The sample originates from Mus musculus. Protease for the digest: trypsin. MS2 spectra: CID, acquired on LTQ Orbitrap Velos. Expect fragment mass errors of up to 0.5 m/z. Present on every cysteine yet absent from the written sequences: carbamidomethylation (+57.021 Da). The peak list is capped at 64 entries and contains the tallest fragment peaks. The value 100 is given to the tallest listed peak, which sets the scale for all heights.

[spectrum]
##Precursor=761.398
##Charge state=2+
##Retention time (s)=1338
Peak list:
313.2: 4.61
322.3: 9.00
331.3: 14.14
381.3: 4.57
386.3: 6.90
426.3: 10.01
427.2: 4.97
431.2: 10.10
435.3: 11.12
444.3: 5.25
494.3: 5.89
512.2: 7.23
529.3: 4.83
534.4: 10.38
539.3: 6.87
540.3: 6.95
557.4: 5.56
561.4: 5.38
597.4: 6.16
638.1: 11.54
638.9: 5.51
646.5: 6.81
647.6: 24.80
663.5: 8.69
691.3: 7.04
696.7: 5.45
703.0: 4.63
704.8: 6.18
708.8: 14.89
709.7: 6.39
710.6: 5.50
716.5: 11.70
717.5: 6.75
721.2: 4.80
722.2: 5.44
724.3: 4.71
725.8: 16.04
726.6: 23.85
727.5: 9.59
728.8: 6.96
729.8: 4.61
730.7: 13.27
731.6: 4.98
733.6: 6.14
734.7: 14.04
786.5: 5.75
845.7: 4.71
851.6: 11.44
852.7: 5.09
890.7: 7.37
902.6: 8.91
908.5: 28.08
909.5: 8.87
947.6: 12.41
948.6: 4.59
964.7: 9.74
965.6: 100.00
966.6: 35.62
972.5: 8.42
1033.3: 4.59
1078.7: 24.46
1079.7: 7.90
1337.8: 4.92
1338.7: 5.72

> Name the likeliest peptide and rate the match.
1) LDNTLGGTSEVIHR(+10) [99%]

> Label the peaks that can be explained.
- y2, 322.3
- y3, 435.3
- y4, 534.4
- y5, 663.5
- y7, 851.6
- y8, 908.5
- y9, 965.6
- y10, 1078.7
- y12^2, 647.6
- b4, 444.3
- b5, 557.4
- b13, 1337.8
- y5-NH3, 646.5
- y8-H2O, 890.7
- y9-H2O, 947.6
- b4-H2O, 426.3
- b5-H2O, 539.3
- b5-NH3, 540.3
- b6-NH3, 597.4
- a5, 529.3
- y7 iso1, 852.7
- y8 iso1, 909.5
- y9 iso1, 966.6
- y10 iso1, 1079.7

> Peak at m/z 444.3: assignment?
You are looking at b4 at m/z 444.3, which corresponds to the first 4 residues (LDNT), charge 1+.

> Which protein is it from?
Paired amphipathic helix protein Sin3a (Sin3a, Q60520), residues 654 to 667.

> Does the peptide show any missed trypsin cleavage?
No.

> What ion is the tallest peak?
Identity of m/z 965.6: y9 - the last 9 residues (GGTSEVIHR), charge 1+.